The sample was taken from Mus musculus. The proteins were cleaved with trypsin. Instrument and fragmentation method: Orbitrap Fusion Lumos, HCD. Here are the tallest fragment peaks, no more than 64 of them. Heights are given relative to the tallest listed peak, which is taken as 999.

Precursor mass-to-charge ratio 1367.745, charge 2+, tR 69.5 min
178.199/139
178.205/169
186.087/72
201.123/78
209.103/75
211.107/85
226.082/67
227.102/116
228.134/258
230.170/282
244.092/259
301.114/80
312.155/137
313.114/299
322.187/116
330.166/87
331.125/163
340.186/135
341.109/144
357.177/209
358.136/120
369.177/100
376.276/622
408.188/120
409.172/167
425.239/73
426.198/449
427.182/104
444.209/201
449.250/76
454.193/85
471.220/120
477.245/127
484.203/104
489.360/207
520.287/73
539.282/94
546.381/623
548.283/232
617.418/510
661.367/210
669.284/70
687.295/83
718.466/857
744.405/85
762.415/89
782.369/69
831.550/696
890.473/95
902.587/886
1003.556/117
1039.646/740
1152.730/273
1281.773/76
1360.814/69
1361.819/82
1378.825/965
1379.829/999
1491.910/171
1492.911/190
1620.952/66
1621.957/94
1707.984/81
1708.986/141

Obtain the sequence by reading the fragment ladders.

The 2+ precursor ion, m/z 1367.745, has neutral mass 2733.475 Da.

y-ion series, C-terminus onward, starting at 19.018 (water plus a proton):
y1 376.276: +357.258 = K(+229.16)
y2 489.360: +113.084 = L/I
y3 546.381: +57.021 = G
y4 617.418: +71.037 = A
y5 718.466: +101.048 = T
y6 831.550: +113.084 = L/I
y7 902.587: +71.037 = A
y8 1039.646: +137.059 = H
y9 1152.730: +113.084 = L/I
y10 1281.773: +129.043 = E
y11 1378.825: +97.052 = P
y12 1491.910: +113.085 = L/I
y13 1620.952: +129.042 = E
y14 1707.984: +87.032 = S
Delta mass, final y ion to intact peptide (MH+): 1026.50 = an unresolved gap

b ions read from the N-terminal end; the starting point is a proton (1.007):
b2 228.134: +227.127 = a gap that could be A + R, or L/I + N, or Q + V
b3 357.177: +129.043 = E
b4 444.209: +87.032 = S

Joining the ladders at b 444.209 and y 1707.984: 583.30 = an unresolved gap

Result: <gap 227.127>ES<gap 583.30>SELPELHALTAGLK(tmt), incomplete where a mass is shown. L is written for L/I.

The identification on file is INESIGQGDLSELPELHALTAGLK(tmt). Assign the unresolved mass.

227.127: IN, 227.127 by calculation
583.30: IGQGDL, 583.297 by calculation
Its calculated mass is 2733.475 Da, and the precursor gives 2733.475.

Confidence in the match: very strong
Peaks accounted for: 186.087 int(GQ), 201.123 int(SI), 209.103 int(HA), 211.107 b2-NH3+, 226.082 int(NE-H2O), 227.102 int(PE), 228.134 b2+, 230.170 tag ion, 244.092 int(NE), 301.114 int(QGD), 312.155 int(ESI-H2O), 313.114 int(NES-H2O), 322.187 int(LHA), 330.166 int(ESI), 331.125 int(NES), 340.186 int(ELP), 357.177 b3+, 358.136 int(GQGD), 376.276 y1+, 426.198 b4-H2O+, 427.182 b4-NH3+, 444.209 b4+, 477.245 int(PELH), 489.360 y2+, 539.282 b5-H2O+, 546.381 y3+, 548.283 int(PELHA), 617.418 y4+, 661.367 int(PELHAL), 718.466 y5+, 782.369 b8-NH3+, 831.550 y6+, 902.587 y7+, 1039.646 y8+, 1152.730 y9+, 1281.773 y10+, 1360.814 y11-H2O+, 1361.819 y11-H2O+ isotope, 1378.825 y11+, 1379.829 y11+ isotope, 1491.910 y12+, 1492.911 y12+ isotope, 1620.952 y13+, 1621.957 y13+ isotope, 1707.984 y14+, 1708.986 y14+ isotope